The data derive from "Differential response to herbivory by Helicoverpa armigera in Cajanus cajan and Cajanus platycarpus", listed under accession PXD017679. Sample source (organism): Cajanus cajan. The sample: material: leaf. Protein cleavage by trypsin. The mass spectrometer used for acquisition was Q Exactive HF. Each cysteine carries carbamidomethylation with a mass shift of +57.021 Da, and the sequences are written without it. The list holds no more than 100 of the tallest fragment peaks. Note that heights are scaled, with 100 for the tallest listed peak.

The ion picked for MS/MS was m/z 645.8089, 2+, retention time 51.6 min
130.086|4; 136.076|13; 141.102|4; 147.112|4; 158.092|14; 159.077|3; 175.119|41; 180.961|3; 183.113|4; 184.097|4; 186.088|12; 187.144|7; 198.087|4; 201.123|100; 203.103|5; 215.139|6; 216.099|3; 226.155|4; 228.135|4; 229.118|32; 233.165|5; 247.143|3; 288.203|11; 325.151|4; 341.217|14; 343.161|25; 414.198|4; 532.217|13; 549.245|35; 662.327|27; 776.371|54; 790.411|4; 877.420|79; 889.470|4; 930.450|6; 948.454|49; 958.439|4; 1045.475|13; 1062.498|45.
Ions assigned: 175.119 y1 +R, 549.245 y4 +NME, 662.327 y5 +I, 776.371 y6 +N, 877.420 y7 +T, 948.454 y8 +A, 1062.498 y9 +N, 229.118 b2 +DL, 343.161 b3 +N, 414.198 b4 +A, 158.092 y1-NH3, 532.217 y4-NH3, 930.450 y8-H2O, 1045.475 y9-NH3, 325.151 b3-H2O, 201.123 a2, 186.088 int(NA), 198.087 int(TN-H2O), 216.099 int(TN), 228.135 int(LN)
Sequences that fit:
* DLNATNINMER - 0.99
PTMs: none | Monoisotopic mass: 1289.6034 Da | Precursor mass error: -0.1 ppm | Share of listed intensity explained: 84% | Cleavages seen: 7 of 10 | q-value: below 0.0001 | Source protein: Universal stress protein A-like protein (KK1_002567, A0A151SNK3) | Protein positions: 89-99 | Protein's organism: Cajanus cajan | Order taken from the database: D1-L2, N8-E10